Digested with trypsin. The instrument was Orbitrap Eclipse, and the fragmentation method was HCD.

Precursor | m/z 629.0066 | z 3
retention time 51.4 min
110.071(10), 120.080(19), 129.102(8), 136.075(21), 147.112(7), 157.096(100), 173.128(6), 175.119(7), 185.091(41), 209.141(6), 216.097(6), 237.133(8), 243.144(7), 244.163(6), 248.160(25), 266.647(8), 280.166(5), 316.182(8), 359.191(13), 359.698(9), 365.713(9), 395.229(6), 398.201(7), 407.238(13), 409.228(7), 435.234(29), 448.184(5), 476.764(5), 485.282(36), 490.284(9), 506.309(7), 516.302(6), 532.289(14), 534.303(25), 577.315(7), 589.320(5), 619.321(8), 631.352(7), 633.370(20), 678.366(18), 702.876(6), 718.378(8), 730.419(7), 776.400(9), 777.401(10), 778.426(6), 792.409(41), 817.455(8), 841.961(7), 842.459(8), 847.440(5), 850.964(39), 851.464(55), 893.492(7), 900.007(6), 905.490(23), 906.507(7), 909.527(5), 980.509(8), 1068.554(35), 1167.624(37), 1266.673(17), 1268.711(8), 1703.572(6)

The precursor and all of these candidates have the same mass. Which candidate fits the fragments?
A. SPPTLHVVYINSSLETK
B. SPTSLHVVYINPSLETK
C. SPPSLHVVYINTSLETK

Answer: C

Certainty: high
Interpreted peaks:
110.071 → immonium H
129.102 → y(1)-H2O
136.075 → immonium Y
147.112 → y(1)
157.096 → a(2)
185.091 → b(2)
216.097 → int NT
237.133 → y(4)-NH3^2+
248.160 → y(2)
359.191 → y(3)-H2O
359.698 → b(7)^2+
395.229 → int PPSL
409.228 → b(8)^2+
435.234 → int PSLH
490.284 → y(4)
532.289 → int PPSLH
534.303 → int PSLHV
577.315 → y(5)
619.321 → b(6)
631.352 → int PPSLHV
633.370 → int PSLHVV
678.366 → y(6)
718.378 → b(7)
792.409 → y(7)
817.455 → b(8)
841.961 → y(15)-H2O^2+
842.459 → y(15)-NH3^2+
850.964 → y(15)^2+
851.464 → y(15)^2+ isotope
905.490 → y(8)
980.509 → b(9)
1068.554 → y(9)
1167.624 → y(10)
1266.673 → y(11)